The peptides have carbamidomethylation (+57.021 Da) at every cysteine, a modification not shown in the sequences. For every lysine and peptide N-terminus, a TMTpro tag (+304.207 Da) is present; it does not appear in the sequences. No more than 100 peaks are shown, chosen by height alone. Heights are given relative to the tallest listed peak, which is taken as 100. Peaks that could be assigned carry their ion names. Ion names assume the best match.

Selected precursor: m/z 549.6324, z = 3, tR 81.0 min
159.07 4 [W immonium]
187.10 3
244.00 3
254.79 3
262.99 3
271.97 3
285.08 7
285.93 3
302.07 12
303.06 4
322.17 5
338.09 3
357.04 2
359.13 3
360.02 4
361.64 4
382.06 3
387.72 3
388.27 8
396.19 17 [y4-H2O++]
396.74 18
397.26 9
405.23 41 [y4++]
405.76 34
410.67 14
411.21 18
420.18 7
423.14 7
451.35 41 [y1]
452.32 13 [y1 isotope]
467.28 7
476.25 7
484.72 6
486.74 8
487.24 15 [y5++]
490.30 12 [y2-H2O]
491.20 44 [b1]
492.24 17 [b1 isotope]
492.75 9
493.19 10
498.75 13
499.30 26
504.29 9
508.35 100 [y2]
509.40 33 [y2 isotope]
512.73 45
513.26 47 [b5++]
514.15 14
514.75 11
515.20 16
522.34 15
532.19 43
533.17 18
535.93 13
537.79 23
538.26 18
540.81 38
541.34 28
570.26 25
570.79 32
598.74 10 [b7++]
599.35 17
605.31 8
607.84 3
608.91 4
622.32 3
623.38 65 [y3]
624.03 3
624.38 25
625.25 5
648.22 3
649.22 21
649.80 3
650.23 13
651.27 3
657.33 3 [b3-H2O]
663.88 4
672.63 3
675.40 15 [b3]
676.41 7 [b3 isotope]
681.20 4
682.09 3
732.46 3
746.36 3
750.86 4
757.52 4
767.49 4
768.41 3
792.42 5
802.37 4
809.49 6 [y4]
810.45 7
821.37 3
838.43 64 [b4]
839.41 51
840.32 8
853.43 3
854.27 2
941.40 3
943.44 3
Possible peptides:
* WPSYWDGK [almost certain]
Formula: C67[13C]14H113N13[15N]4O19 | Monoisotopic mass: 1645.8750 Da | Share of listed intensity explained: 39% | Backbone bonds with an ion: 6 of 7 | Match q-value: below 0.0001 | Protein match: Cytochrome (KY5_7053c, A0A291QK38) | Position in protein: 674-681

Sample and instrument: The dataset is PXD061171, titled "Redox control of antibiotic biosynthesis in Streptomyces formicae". The biological source of the sample is Streptomyces formicae. Conditions of this sample: material: whole-cell biomass; medium: SFM agar; time: 5 days growth. The enzyme used for digestion was trypsin. The mass spectrometer used was Orbitrap Eclipse, with CID as the fragmentation method. Fragment masses are of low resolution, good to about 0.5 m/z.